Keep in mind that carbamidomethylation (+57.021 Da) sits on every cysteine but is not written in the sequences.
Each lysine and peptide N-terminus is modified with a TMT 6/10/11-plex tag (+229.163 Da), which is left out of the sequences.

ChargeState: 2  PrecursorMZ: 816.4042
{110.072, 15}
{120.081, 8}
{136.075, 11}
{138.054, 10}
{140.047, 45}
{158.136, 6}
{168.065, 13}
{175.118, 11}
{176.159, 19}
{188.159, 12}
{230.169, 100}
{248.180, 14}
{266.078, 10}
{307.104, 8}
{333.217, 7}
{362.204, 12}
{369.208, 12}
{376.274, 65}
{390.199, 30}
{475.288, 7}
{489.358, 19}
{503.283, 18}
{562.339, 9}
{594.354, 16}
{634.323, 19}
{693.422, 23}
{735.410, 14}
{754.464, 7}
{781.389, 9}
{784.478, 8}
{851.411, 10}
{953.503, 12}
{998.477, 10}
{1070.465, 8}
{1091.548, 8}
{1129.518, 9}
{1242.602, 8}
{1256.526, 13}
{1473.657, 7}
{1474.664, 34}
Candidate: CLMFCEADK
Confidence in the match: high
Runners-up: none found
Chemical formula: C64[13C]8H116N14[15N]2O20S3
Calculated monoisotopic mass: 1630.7923 Da
Precursor mass error: +0.9 ppm
Intensity explained: 50%
Bonds covered: 6 of 8
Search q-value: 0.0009
Peak annotations: {"376.274": "y1", "562.339": "y3", "851.411": "y5", "998.477": "y6", "1129.518": "y7", "1242.602": "y8", "390.199": "b1", "503.283": "b2", "634.323": "b3", "781.389": "b4", "1070.465": "b6", "1256.526": "b8", "362.204": "a1", "475.288": "a2", "120.081": "F immonium", "230.169": "tag ion"}

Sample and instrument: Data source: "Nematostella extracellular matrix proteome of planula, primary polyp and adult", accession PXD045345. Species of origin: Nematostella vectensis. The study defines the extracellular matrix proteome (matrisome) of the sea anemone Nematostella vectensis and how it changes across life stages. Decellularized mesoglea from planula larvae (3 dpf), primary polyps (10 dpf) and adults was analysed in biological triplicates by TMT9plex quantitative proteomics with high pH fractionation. The sample: material: decellularized mesoglea (extracellular matrix). Digestion was done with trypsin. The instrument used was Q Exactive.